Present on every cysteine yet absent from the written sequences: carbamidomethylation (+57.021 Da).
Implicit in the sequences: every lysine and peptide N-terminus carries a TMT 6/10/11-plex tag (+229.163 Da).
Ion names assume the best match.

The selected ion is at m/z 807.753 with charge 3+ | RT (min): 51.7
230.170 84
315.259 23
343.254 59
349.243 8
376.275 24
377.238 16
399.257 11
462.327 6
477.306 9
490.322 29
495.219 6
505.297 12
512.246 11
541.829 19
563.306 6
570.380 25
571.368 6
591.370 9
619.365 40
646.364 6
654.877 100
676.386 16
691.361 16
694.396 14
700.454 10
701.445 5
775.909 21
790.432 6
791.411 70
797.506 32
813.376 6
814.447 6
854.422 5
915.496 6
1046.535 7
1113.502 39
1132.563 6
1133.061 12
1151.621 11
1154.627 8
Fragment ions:
  376.275 y1+ +K
  700.454 y4+ +PNL
  797.506 y5+ +P
  399.257 y5++
  477.306 y6++ +R
  541.829 y7++ +E
  654.877 y9++ +PE
  377.238 b1+ +F
  505.297 b2+ +Q
  691.361 b4+ +GE
  854.422 b5+ +Y
  1113.502 b8+ +GSD
  646.364 y9-NH3++
  775.909 y12-NH3++
  349.243 a1+
  512.246 int(PEER)
  230.170 intact tag
Potential peptides:
1. FQGEYGSDPEERPPNLK | 99%
Mods: only the fixed ones; Theoretical neutral mass: 2420.2378 Da; Intensity explained: 53%; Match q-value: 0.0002

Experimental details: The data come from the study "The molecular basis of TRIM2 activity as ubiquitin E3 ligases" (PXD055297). The study covers Homo sapiens and Mus musculus. Recorded for this sample: method: TMT isobaric labelling, high pH reversed-phase fractionation, nanoLC-MS/MS DDA; fraction: fraction 10. The sample was digested using trypsin. Fragmentation by HCD.